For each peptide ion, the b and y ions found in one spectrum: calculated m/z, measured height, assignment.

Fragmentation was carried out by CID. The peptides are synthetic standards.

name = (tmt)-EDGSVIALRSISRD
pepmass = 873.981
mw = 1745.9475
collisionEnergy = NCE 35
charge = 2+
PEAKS
807.462   999 b13^2+, 637.365   529 y12^2+, 474.240   320 b2, 1273.722   170 y12, 694.878   140 y13^2+, 830.446   120 b6, 846.479   100 y7, 729.412   70 b12^2+
685.896   60 b11^2+, 717.362   60 b5, 1014.567   60 b8, 359.213   50 b1, 577.294   40 y5, 629.354   40 b10^2+, 901.483   40 b7, 515.804   30 y9^2+
585.838   30 b9^2+, 618.293   30 b4, 1170.668   30 b9, 1257.700   30 b10, 531.261   20 b3, 1370.784   20 b11, 1388.749   20 y13, 1457.816   20 b12
377.178   10 y3, 459.262   10 y8^2+, 490.262   10 y4, 917.516   10 y8, 1030.600   10 y9
//

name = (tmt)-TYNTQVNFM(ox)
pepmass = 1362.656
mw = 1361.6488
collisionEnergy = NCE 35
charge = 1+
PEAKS
1197.610   999 b8, 936.499   829 b6, 837.430   619 b5, 1050.542   599 b7, 709.372   140 b4, 608.324   110 b3, 494.281   40 b2, 1032.446   40 y8
//

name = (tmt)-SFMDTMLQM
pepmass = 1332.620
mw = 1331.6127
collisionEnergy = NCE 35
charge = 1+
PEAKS
1183.569   999 b8, 1055.510   889 b7, 942.426   699 b6, 710.338   649 b4, 811.386   310 b5, 595.311   80 b3, 464.271   40 b2
//

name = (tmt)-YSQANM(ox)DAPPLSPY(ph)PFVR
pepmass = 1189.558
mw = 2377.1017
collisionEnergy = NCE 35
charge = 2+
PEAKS
1055.467   999 b7, 1126.504   909 b8, 1252.613   829 y10, 1323.650   739 y11, 858.391   490 y6, 945.423   420 y7, 1155.560   250 y9, 1433.693   220 b11
1058.507   150 y8, 1520.725   150 b12, 518.309   100 y4, 793.404   90 b5, 608.324   70 b3, 1438.677   70 y12, 679.361   60 b4, 940.440   50 b6
1223.556   50 b9, 393.234   30 b1, 480.266   30 b2, 1860.808   30 b14, 1985.883   30 y17, 761.338   20 y5, 1585.712   20 y13, 1699.755   20 y14
1770.792   20 y15, 885.900   10 y15^2+, 993.445   10 y17^2+, 1320.609   10 b10, 1617.778   10 b13
//

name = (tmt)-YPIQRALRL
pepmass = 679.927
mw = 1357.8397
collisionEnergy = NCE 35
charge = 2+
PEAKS
614.380   999 b8^2+, 393.234   100 b1, 966.621   60 y8, 483.814   30 y8^2+, 536.329   30 b7^2+, 472.324   20 y4, 603.370   20 b3, 731.429   20 b4
887.530   20 b5, 1071.651   20 b7
//

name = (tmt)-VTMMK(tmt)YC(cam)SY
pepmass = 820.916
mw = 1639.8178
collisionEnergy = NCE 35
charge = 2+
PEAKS
1312.594   999 y8, 730.379   809 b8^2+, 686.863   729 b7^2+, 525.316   589 b5^2+, 606.848   490 b6^2+, 1080.506   370 y6, 949.465   330 y5, 329.239   310 b1
1211.546   300 y7, 430.286   220 b2, 561.327   220 b3, 692.367   210 b4, 1212.688   160 b6, 1049.625   110 b5, 429.144   40 y3, 606.277   40 y7^2+
269.113   20 y2, 540.756   20 y6^2+
//

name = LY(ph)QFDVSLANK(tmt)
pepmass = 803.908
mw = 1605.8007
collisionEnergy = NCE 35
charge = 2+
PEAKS
761.472   999 y5, 846.343   440 b6, 376.276   400 y1, 561.356   320 y3, 490.319   300 y2, 747.275   230 b5, 1117.497   230 b9, 674.440   170 y4
1231.539   160 b10, 860.540   130 y6, 975.567   120 y7, 561.821   110 y8^2+, 1046.459   110 b8, 485.180   100 b3, 933.375   100 b7, 1250.694   90 y9
357.121   80 b2, 632.248   80 b4, 1122.636   80 y8, 625.851   60 y9^2+, 430.774   50 y6^2+, 381.240   20 y5^2+
//

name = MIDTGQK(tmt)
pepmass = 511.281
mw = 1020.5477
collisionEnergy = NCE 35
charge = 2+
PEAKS
777.430   999 y5, 376.276   739 y1, 561.356   719 y3, 662.403   460 y4, 504.334   300 y2, 360.159   280 b3, 461.206   280 b4, 646.286   260 b6
245.132   250 b2, 389.219   170 y5^2+, 445.761   140 y6^2+, 518.228   80 b5, 331.705   20 y4^2+, 890.514   20 y6
//

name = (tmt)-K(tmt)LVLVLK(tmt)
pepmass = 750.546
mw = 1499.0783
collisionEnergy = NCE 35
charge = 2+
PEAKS
1011.733   999 b5, 587.428   989 b1, 489.360   969 y2, 913.665   959 y6, 376.276   939 y1, 1124.817   829 b6, 588.428   749 y3, 700.512   699 b2
701.512   699 y4, 799.581   579 b3, 912.665   549 b4, 800.581   529 y5, 506.370   460 b5^2+, 562.912   180 b6^2+, 456.836   170 b4^2+, 351.260   60 y4^2+
400.794   30 y5^2+
//

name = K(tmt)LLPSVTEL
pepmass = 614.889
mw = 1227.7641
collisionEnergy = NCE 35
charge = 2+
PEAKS
549.342   999 b8^2+, 584.433   579 b3, 645.345   470 y6, 867.586   280 b6, 484.821   130 b7^2+, 968.634   110 b7, 362.192   100 y3, 434.297   80 b6^2+
471.349   70 b2, 548.293   60 y5, 758.429   60 y7, 768.518   30 b5, 261.145   20 y2, 384.763   20 b5^2+, 461.261   20 y4
//

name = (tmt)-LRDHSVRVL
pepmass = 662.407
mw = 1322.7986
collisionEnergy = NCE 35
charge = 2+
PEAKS
614.382   999 b3, 710.431   979 y6, 596.859   509 b8^2+, 547.325   360 b7^2+, 499.355   80 b2, 573.372   80 y5, 825.458   80 y7, 343.254   30 b1
469.274   30 b6^2+, 486.340   30 y4, 937.542   30 b6, 387.271   20 y3, 751.441   20 b4, 376.224   10 b4^2+, 419.740   10 b5^2+, 491.283   10 y8^2+
//

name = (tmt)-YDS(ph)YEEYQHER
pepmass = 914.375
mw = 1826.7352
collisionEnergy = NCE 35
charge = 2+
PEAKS
508.260   999 b2, 577.249   609 y8^2+, 1153.491   589 y8, 732.342   539 y5, 1320.489   519 y9, 861.385   360 y6, 1096.407   250 b6, 990.428   190 y7
967.365   180 b5, 569.279   130 y4, 441.220   120 y3, 1259.471   100 b7, 1653.631   100 b10, 393.234   90 b1, 1387.529   80 b8, 827.319   70 b10^2+
675.259   30 b3, 1435.516   30 y10, 1524.588   30 b9, 304.162   20 y2, 718.262   20 y10^2+, 838.322   20 b4, 495.717   10 y7^2+
//

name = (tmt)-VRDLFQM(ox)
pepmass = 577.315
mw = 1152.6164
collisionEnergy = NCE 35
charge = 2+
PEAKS
494.793   999 b6^2+, 600.367   999 b3, 554.264   599 y4
//

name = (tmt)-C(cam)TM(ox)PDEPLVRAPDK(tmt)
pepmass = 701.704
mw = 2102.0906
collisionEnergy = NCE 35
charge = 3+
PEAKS
627.374   999 y9^2+, 562.853   590 y8^2+, 850.364   272 b5, 376.276   136 y1, 864.418   136 b13^2+, 979.406   91 b6, 588.355   45 y3, 659.393   45 y4
733.414   45 y11^2+
//